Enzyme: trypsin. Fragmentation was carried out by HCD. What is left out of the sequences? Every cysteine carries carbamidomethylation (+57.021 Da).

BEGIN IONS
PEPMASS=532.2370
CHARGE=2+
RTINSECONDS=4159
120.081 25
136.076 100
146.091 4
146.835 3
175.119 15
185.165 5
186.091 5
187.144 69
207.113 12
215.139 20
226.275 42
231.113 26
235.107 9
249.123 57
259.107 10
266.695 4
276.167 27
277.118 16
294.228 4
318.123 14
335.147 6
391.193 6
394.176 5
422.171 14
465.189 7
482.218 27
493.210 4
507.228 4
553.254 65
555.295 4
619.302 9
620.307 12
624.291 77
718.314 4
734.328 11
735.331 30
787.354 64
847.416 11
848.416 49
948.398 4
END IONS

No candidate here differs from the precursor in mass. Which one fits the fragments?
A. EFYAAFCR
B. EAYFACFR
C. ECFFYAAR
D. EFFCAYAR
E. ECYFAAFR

Option A, EFYAAFCR. Ion matches (b and y): 8 for A, 3 for B, 1 for C, 4 for D and 1 for E.

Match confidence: 0.99
Fragment matches: imm F = 120.081, imm Y = 136.076, y1 = 175.119, internal-YA-CO = 207.113, internal-YA = 235.107, a2 = 249.123, b2-H2O = 259.107, b2 = 277.118, y2-NH3 = 318.123, y2 = 335.147, y6++ = 394.176, b3-H2O = 422.171, y3-NH3 = 465.189, y3 = 482.218, b4-H2O = 493.210, y4 = 553.254, y5 = 624.291, y6 = 787.354